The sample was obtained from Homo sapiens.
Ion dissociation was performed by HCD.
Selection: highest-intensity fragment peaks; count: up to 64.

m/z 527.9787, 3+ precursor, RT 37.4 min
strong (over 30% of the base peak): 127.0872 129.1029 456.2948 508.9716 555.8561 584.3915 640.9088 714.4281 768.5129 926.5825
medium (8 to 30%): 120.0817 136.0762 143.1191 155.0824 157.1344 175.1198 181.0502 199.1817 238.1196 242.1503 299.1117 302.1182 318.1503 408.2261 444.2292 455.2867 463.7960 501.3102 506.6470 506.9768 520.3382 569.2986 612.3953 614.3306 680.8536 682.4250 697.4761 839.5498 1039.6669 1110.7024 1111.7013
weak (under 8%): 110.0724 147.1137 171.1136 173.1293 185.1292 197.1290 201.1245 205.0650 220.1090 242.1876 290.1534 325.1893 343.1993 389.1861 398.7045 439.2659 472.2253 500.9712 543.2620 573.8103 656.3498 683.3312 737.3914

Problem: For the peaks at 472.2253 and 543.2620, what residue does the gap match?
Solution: Gap of 71.0367 observed, consistent with residue mass 71.0371 for alanine (A).

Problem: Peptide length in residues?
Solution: Number of residues: 16.

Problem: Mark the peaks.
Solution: 175.1198 y1, 456.2948 y4, 584.3915 y5, 697.4761 y6, 768.5129 y7, 839.5498 y8, 926.5825 y9, 463.7960 y9^2, 1039.6669 y10, 520.3382 y10^2, 1110.7024 y11, 555.8561 y11^2, 612.3953 y12^2, 640.9088 y13^2, 714.4281 y14^2, 508.9716 y15^3, 155.0824 b2, 302.1182 b3, 472.2253 b5, 543.2620 b6, 656.3498 b7, 439.2659 y4-17, 455.2867 y9-17^2, 682.4250 y14-64^2, 238.1196 b3-64, 408.2261 b5-64, 127.0872 a2, 444.2292 a5, 506.6470 parent-64^3, 143.1191 internal GL-28, 157.1344 internal LA-28, 171.1136 internal GL, 173.1293 internal IS-28, 185.1292 internal LA, 201.1245 internal IS, 205.0650 internal M[Oxidation]G, 242.1503 internal GLA, 242.1876 internal LK, 318.1503 internal M[Oxidation]GL, 343.1993 internal AISA, 389.1861 internal M[Oxidation]GLA, 506.9768 parent-64^3 isotope, 1111.7013 y11 isotope

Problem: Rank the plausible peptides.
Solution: GPM[Oxidation]GLAISAALKPALR
Conf.: 99%